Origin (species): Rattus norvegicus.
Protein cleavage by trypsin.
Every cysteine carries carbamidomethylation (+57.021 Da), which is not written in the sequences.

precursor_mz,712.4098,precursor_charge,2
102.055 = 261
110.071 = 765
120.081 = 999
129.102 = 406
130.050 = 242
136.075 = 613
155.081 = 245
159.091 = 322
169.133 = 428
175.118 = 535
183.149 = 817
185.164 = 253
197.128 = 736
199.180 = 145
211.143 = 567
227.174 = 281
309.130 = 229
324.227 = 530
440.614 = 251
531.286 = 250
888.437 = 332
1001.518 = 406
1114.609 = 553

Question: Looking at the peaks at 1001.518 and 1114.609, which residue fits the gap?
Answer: The gap equals 113.091 and corresponds to leucine or isoleucine (L/I), which has a residue mass of 113.084.

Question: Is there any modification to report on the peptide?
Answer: Nope.

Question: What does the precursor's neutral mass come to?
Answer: Result 1422.805 Da; calc: (m/z − 1.00728) × 2.

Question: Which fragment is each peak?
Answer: 175.118 [y1 +R] | 531.286 [y4 +ENL] | 888.437 [y7 +ELD] | 1001.518 [y8 +L] | 1114.609 [y9 +L] | 197.128 [b2 +VP] | 169.133 [a2] | 324.227 [internal-PIL] | 102.055 [Imm-E]

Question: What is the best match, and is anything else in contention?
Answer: VPILLELDENLR
Confidence: 0.99

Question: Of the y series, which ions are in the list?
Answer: y1, y4, y7, y8 and y9.